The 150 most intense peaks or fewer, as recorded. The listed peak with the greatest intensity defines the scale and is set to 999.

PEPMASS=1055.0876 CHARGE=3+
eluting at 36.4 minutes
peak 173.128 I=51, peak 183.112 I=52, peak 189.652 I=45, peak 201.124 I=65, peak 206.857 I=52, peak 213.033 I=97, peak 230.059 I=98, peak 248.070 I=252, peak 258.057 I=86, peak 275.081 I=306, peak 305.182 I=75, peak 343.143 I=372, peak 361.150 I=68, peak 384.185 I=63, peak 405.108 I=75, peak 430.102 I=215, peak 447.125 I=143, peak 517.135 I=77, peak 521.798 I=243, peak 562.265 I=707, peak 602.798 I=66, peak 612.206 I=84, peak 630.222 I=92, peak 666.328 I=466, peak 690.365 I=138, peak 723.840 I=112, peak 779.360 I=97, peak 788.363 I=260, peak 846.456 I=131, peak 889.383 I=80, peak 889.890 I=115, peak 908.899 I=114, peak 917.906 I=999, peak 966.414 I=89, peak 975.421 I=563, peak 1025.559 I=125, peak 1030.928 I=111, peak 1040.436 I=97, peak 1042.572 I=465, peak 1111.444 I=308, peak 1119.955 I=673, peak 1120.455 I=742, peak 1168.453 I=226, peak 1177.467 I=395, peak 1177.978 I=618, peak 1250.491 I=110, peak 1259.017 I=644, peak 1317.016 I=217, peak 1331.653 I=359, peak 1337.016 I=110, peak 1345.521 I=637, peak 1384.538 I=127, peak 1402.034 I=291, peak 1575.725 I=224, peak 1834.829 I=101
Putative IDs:
#1 LSC(+57.02)NGDYDC(+57.02)EDGSDEDC(+57.02)EPVRKPC(+57.02)GTK | high
Modifications: carbamidomethylation on C3, carbamidomethylation on C9, carbamidomethylation on C17 and carbamidomethylation on C24
Formula: C123H191N37O53S4
Share of listed intensity explained: 85%
Protein: Complement component C9 (c9, A0A1S3LT49)
Position in protein: 124-150
Precursor neutral mass: 3162.241 Da
Order taken from the database: L1-S2, N4-D6, C9-E10, S13-D14, C17-E18, P19-V20, P23-C24, G25-K27
Annotation:
173.128,a(2)
183.112,b(2)-H2O
201.124,b(2)
230.059,int SC(+57.02)-H2O
248.070,int SC(+57.02)
275.081,int C(+57.02)N
305.182,y(3)
343.143,b(3)-H2O
361.150,b(3)
405.108,int DC(+57.02)E
447.125,int C(+57.02)NGD
521.798,y(9)++
562.265,y(5)
630.222,b(6)-NH3
666.328,y(11)++
690.365,y(6)
723.840,y(12)++
779.360,y(13)-H2O++
788.363,y(13)++
846.456,y(7)
889.383,y(15)++
889.890,y(15)++ M+1
908.899,y(16)-H2O++
917.906,y(16)++
966.414,y(17)-H2O++
975.421,y(17)++
1025.559,y(9)-NH3
1030.928,y(18)-H2O++
1042.572,y(9)
1111.444,y(19)-NH3++
1119.955,y(19)++
1120.455,y(19)++ M+1
1168.453,y(20)-H2O++
1177.467,y(20)++
1177.978,y(20)++ M+1
1250.491,y(21)-NH3++
1259.017,y(21)++
1331.653,y(11)
1402.034,y(24)++
1575.725,y(13)
1834.829,y(16)

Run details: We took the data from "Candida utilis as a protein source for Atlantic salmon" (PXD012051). Species sampled: Salmo salar. Experimental condition: material: blood plasma. Proteins were digested with trypsin. MS instrument: Q Exactive.